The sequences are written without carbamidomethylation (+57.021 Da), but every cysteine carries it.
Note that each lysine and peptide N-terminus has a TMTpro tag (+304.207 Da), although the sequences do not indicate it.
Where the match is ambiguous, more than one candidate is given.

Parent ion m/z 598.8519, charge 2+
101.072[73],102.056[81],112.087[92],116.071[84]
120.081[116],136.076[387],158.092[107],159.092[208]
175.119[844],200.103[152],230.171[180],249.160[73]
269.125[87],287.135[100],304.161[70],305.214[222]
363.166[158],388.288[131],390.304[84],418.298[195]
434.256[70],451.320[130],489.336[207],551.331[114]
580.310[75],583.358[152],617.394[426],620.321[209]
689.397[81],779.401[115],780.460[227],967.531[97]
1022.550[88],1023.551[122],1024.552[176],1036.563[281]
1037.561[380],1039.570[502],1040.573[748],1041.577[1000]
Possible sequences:
1) LAQYIER: confident, 99%
Modifications: only the fixed ones
Formula: C48[13C]7H90N12[15N]2O15
Precursor mass error: +0.6 ppm
Matched intensity: 40%
Bonds covered: 6 of 6
Order taken from the database: none
Explained peaks: 101.07: immonium Q; 102.06: immonium E; 112.09: immonium R-NH3; 136.08: immonium Y; 158.09: y1-NH3; 175.12: y1; 287.14: y2-NH3; 304.16: y2; 305.21: tag ion; 363.17: internal AQY; 390.30: a1; 418.30: b1; 489.34: b2; 580.31: y4; 617.39: b3; 779.40: y6; 780.46: b4

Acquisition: The specimen is from Arabidopsis thaliana. Sample conditions: material: seedlings; medium: MS solid medium. Peptides were produced with trypsin as the protease. MS/MS on Q Exactive HF, fragmentation by HCD.